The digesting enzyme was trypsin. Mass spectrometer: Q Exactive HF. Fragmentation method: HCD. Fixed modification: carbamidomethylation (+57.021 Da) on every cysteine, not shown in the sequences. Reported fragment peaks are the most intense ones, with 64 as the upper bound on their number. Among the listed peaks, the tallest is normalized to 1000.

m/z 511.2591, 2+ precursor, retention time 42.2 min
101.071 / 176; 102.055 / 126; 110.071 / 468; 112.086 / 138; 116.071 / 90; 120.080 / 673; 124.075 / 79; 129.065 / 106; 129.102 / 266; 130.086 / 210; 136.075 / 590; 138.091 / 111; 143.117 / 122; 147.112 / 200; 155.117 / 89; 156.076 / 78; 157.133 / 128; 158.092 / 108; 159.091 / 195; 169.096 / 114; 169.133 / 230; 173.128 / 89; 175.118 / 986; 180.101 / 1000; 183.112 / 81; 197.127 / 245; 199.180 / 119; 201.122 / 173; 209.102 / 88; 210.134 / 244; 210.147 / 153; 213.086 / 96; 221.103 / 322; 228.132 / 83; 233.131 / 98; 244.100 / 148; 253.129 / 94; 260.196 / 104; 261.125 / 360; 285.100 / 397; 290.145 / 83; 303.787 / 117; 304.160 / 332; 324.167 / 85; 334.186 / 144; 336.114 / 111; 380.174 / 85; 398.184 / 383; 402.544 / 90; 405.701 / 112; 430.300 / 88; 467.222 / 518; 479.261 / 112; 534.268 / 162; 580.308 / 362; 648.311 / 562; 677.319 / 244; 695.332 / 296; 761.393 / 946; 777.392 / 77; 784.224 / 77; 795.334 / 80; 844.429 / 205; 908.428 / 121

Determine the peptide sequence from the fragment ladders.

The precursor at m/z 511.2591 with charge 2+ has a neutral mass of 1020.504 Da.

y ladder (C-terminus first), start = water + proton (19.018):
y1 175.118: +156.100 = R
y2 290.145: +115.027 = D
y4 534.268: +244.123 = perhaps F + P, or L/I + M (order unknown)
y5 648.311: +114.043 = N
y6 761.393: +113.082 = L/I
y7 908.428: +147.035 = M(+15.99)
The whole peptide (MH+) lies 113.08 above the last y ion, matching L/I

Together the steps give LM[+15.9949]LN{244.123}DR, with each open stretch written as its mass. Leu and Ile weigh the same, so both are written L.

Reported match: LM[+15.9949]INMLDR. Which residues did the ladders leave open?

The gap of 244.123 is ML, calculated 244.125.
The peptide's calculated mass is 1020.510 Da.

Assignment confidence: almost certain, 99%
Peak annotations: [(112.086, "imm(R-NH3)"), (158.092, "y1-NH3"), (175.118, "y1"), (197.127, "b2-CH4SO"), (233.131, "a2"), (261.125, "b2"), (290.145, "y2"), (479.261, "parent-CH4SO++"), (534.268, "y4"), (648.311, "y5"), (761.393, "y6"), (844.429, "y7-CH4SO"), (908.428, "y7")]